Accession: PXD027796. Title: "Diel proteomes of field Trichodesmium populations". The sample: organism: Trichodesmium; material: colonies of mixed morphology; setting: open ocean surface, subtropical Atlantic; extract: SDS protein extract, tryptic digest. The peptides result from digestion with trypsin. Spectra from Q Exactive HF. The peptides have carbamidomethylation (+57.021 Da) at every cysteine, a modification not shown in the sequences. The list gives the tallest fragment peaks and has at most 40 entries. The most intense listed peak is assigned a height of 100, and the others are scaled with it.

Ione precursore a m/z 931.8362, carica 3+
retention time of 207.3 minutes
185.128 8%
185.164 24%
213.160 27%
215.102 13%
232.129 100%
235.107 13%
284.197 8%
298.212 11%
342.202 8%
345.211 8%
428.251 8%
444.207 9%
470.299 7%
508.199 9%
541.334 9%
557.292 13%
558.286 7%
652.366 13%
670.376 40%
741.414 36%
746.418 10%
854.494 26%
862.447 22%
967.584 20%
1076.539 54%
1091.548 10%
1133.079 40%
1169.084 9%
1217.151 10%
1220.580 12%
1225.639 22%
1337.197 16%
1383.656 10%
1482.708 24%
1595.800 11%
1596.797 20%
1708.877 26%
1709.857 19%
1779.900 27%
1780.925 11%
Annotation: 185.128 (internal-LA); 185.164 (internal-VL-28); 213.160 (internal-VL); 215.102 (y2-17); 232.129 (y2); 235.107 (b2); 284.197 (internal-AIV); 298.212 (internal-LLA); 342.202 (internal-DIL); 345.211 (y3); 444.207 (internal-AEKD); 470.299 (internal-DIKL); 508.199 (b5); 1076.539 (b20(2+)); 1091.548 (b11); 1133.079 (b21(2+)); 1220.580 (b12); 1383.656 (b13); 1482.708 (b14); 1595.800 (b15); 1596.797 (b15 iso1); 1708.877 (b16); 1779.900 (b17)
Best hit: YAGTDIKLGGDEYVLLAEKDILAIVN - very strong, 99%
Mods: none; Calculated mass: 2792.4848 Da; Intensity explained: 62%; Measured neutral mass: 2792.487 Da; Order not shown by the fragments: Y1-A2, G3-D5, I6-D11, E18-D20, L22-A23, V25-N26